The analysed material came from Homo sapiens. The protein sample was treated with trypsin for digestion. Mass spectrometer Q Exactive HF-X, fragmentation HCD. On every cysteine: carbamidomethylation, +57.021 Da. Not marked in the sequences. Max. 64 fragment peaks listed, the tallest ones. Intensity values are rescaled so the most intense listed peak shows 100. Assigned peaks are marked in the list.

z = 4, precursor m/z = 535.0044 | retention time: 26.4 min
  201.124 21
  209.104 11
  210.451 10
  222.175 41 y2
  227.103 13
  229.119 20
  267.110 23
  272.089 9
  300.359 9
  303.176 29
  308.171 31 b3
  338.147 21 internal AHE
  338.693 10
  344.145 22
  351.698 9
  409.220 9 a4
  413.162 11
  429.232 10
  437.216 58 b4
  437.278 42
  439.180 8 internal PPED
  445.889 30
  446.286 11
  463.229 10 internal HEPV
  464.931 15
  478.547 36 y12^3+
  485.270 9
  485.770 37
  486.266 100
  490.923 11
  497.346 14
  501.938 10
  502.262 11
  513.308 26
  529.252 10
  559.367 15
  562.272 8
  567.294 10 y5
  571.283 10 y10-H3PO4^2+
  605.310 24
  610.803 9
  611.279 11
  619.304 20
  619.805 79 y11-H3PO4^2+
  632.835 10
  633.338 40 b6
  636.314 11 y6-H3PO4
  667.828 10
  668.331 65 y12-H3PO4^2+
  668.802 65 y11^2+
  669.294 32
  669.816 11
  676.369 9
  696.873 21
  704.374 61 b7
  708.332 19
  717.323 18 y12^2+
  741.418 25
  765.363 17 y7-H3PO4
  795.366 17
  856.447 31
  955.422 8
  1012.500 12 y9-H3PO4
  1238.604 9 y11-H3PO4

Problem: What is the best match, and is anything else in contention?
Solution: VAHEPVAPPEDK(+4.03)ES(+79.97)ESEAK(+4.03)
How sure: good
Other possibilities: VAHEPVAPPEDK(+4.03)ESES(+79.97)EAK(+4.03), speculative

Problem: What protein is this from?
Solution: Phosphatidate cytidylyltransferase 2 (CDS2, O95674), residues 8 to 26.

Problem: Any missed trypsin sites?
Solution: No, none.